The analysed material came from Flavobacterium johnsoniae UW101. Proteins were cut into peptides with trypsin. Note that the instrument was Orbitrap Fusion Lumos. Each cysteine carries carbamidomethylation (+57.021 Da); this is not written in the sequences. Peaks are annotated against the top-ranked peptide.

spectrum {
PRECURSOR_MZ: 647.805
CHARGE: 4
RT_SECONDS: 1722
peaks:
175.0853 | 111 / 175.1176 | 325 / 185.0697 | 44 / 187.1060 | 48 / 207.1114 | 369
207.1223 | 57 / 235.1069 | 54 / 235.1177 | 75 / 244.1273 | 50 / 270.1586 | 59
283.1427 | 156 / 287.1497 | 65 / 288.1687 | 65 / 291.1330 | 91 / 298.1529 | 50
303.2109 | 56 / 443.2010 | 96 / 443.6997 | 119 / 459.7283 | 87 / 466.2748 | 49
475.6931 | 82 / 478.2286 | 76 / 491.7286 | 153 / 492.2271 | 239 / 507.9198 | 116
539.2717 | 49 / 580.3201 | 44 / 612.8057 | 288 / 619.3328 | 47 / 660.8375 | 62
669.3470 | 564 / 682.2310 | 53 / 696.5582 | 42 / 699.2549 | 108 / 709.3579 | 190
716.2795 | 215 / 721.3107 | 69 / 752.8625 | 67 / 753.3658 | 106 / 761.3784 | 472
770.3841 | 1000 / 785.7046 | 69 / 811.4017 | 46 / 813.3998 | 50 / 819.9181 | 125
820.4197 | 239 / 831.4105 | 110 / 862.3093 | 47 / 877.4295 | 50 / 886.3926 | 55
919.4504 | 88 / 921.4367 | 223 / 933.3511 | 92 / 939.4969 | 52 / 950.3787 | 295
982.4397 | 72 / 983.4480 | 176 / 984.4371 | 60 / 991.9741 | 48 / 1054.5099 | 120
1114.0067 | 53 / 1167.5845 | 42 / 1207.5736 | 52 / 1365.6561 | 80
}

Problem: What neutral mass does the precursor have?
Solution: Using (m/z − 1.00728) × 4, the mass is 2587.191 Da.

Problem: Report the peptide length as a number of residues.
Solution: Peptide length = 20 residues.

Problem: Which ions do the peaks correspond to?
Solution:
mz,ion
175.1176,y1
207.1114,a2
235.1069,b2
244.1273,internal KD
303.2109,y2
466.2748,y3
475.6931,b8^2
478.2286,b4
539.2717,y8^2
580.3201,y4
612.8057,y9^2
619.3328,internal W(ox)LFR
660.8375,y10-NH3^2
669.3470,y10^2
709.3579,y5
721.3107,b6
761.3784,y11-H2O^2
770.3841,y11^2
811.4017,y12-NH3^2
819.9181,y12^2
820.4197,y12^2 isotope
877.4295,y13^2
921.4367,y7
933.3511,b8-NH3
950.3787,b8
1207.5736,y9-NH3

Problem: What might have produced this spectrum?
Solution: AYKDENNDVW(ox)LFRPDENYKR
Estimated confidence: good